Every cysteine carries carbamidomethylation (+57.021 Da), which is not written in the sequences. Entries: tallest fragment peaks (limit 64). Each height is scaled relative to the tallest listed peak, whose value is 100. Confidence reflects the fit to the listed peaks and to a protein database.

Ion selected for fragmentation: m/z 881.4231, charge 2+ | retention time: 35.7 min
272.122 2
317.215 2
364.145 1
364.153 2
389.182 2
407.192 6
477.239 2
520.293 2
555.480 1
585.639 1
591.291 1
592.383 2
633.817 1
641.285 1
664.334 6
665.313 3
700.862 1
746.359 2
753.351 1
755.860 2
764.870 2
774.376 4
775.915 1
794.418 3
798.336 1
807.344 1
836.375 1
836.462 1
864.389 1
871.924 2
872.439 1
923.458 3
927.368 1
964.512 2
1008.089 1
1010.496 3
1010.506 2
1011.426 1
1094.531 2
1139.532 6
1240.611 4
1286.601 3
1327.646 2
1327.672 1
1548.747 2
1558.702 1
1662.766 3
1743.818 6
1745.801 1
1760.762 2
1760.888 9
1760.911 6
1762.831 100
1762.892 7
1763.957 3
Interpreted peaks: 272.122 b(3); 317.215 y(3); 592.383 y(5); 664.334 y(11)^2; 774.376 y(13)^2; 798.336 b(7); 927.368 b(8); 964.512 y(8); 1240.611 y(10); 1327.646 y(11); 1558.702 b(13); 1662.766 y(14)
Match: VDGYSFEEDQKFIGK - strong
PTMs: none
Elemental formula: C80H116N18O27
Calculated mass: 1760.8257 Da
Backbone bonds with an ion: 10 of 14
Source protein: Transcription antitermination protein NusB (D1632_17560, A0A3M7L681)
Species: Chryseobacterium nematophagum
Measured neutral mass: 1760.832 Da
Another precursor seems to contribute: AYELFESEKFQESR, 2+, precursor 881.92. Ions: 364.153 b(3); 794.418 y(6); 923.458 y(7); 1010.496 y(8); 1139.532 y(9); 1286.601 y(10)

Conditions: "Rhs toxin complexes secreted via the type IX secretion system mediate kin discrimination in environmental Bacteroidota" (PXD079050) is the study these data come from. Sample origin: Chryseobacterium nematophagum. Experimental condition: material: culture supernatant (secreted proteins); time: overnight culture; extract: TCA precipitation. The protease here was trypsin. Instrument of acquisition: timsTOF HT.